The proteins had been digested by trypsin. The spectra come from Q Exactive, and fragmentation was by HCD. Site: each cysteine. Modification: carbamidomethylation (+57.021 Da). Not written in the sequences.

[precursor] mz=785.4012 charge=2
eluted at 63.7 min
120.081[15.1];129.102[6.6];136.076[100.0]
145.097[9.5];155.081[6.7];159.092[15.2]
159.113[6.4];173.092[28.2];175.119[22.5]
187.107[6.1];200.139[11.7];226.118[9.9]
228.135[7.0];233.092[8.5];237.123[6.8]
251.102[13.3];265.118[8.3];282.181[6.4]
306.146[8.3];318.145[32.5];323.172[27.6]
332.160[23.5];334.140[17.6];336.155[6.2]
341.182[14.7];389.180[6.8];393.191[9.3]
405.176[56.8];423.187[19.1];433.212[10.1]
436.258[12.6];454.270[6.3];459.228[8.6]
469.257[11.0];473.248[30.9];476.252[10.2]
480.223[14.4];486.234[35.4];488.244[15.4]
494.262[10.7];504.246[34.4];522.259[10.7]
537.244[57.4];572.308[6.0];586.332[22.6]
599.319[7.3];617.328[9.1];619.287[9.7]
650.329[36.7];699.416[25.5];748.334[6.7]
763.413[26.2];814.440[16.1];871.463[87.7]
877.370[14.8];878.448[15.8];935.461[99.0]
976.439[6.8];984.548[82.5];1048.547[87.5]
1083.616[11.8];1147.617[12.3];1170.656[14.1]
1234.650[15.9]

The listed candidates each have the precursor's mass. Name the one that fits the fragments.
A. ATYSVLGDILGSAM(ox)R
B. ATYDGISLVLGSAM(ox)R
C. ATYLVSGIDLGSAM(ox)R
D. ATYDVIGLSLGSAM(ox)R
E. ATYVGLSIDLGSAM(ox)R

Best fit: A
A count of matched b and y ions gives 15 for A, 8 for B, 10 for C, 8 for D and 9 for E.

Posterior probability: 0.99
Identified fragments:
m/z 136.076: Imm-Y
m/z 145.097: a2
m/z 155.081: b2-H2O
m/z 159.113: int SV-CO
m/z 173.092: b2
m/z 175.119: y1
m/z 187.107: int SV
m/z 233.092: int YS-H2O
m/z 237.123: int TY-CO
m/z 251.102: int YS
m/z 265.118: int TY
m/z 318.145: b3-H2O
m/z 336.155: b3
m/z 393.191: y3
m/z 405.176: b4-H2O
m/z 423.187: b4
m/z 459.228: y9-H2O^2
m/z 473.248: y5-CH4SO
m/z 480.223: y4
m/z 494.262: a5
m/z 504.246: b5-H2O
m/z 522.259: b5
m/z 537.244: y5
m/z 586.332: y6-CH4SO
m/z 617.328: b6-H2O
m/z 650.329: y6
m/z 699.416: y7-CH4SO
m/z 763.413: y7
m/z 814.440: y8-CH4SO
m/z 871.463: y9-CH4SO
m/z 878.448: y8
m/z 935.461: y9
m/z 984.548: y10-CH4SO
m/z 1048.547: y10
m/z 1083.616: y11-CH4SO
m/z 1147.617: y11
m/z 1170.656: y12-CH4SO
m/z 1234.650: y12